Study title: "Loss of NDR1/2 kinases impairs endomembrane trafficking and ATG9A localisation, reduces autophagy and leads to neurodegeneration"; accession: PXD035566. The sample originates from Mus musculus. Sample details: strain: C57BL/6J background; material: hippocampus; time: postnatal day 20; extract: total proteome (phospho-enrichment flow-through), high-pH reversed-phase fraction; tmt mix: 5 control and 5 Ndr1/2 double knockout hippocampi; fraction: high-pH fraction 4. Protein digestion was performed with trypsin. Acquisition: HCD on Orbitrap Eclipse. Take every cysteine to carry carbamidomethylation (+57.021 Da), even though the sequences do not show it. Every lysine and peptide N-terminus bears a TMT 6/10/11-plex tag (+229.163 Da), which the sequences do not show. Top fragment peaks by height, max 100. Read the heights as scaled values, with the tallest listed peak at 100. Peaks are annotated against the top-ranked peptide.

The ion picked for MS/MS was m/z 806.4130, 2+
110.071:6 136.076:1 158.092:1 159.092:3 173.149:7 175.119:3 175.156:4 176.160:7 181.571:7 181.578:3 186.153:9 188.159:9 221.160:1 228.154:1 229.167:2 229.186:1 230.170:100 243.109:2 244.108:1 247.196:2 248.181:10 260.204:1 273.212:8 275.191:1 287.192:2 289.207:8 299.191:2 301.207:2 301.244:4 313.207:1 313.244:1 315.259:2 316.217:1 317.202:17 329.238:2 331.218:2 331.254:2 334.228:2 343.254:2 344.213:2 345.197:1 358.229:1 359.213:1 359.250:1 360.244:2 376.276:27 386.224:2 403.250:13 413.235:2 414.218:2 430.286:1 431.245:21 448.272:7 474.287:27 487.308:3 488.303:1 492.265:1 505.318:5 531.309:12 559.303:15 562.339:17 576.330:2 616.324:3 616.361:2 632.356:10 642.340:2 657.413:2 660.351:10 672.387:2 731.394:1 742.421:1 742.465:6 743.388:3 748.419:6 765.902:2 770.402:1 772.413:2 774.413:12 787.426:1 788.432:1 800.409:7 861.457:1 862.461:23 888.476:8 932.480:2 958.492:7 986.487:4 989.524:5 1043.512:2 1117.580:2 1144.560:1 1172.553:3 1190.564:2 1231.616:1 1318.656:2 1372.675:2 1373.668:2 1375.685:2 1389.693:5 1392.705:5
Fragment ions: y(1) at 376.276, y(2) at 505.318, y(3) at 562.339, y(4) at 748.419, b(1) at 317.202, b(2) at 431.245, b(3) at 559.303, b(4) at 660.351, y(1)-NH3 at 359.250, y(2)-H2O at 487.308, y(4)-NH3 at 731.394, y(5)-H2O at 787.426, y(6)-CH4SO at 888.476, y(7)-CH4SO at 989.524, y(8)-CH4SO at 1117.580, b(2)-H2O at 413.235, b(2)-NH3 at 414.218, b(4)-H2O at 642.340, b(5)-CH4SO at 743.388, b(6)-CH4SO at 800.409, b(7)-CH4SO at 986.487, b(8)-CH4SO at 1043.512, b(9)-CH4SO at 1172.553, a(1) at 289.207, a(2) at 403.250, a(3) at 531.309, a(4) at 632.356, parent-CH4SO^2 at 774.413, imm(W) at 159.092, intact tag at 230.170
Possible identities:
#1 SNQTM[+15.9949]GWGEK [99%]
Modifications: oxidation on M5; Elemental formula: C63[13C]8H112N16[15N]2O22S; Monoisotopic mass: 1610.8128 Da; Share of listed intensity explained: 57%; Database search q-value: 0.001; Residues whose order the peaks leave open: M5-G6